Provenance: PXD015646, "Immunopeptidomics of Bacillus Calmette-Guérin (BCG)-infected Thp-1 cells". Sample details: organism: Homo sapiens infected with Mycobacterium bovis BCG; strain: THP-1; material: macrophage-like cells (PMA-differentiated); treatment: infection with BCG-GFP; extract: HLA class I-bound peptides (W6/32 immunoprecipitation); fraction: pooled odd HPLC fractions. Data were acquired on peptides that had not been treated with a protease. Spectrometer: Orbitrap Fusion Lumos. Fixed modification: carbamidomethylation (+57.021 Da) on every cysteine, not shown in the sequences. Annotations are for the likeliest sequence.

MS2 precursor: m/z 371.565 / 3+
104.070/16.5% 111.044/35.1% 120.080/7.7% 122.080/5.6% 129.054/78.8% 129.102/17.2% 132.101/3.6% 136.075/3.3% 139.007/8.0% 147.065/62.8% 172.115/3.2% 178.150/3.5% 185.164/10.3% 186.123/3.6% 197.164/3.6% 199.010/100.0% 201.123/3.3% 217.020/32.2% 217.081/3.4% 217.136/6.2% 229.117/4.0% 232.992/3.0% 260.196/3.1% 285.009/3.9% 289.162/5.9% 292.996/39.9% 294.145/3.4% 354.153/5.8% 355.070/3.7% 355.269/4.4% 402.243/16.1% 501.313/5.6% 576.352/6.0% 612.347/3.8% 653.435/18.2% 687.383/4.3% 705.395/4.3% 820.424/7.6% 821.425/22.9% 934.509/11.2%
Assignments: y(1) 132.101, y(3) 402.243, y(4) 501.313, b(3) 355.269, y(5)-NH3 612.347
Candidate: KLLEQVNRI 90%
Modified residues: none | Molecular formula: C49H89N15O14 | Source protein: Glypican-5 (GPC5, P78333) | Order not fixed by the main ion series: K1-L3, E4-Q5, N7-R8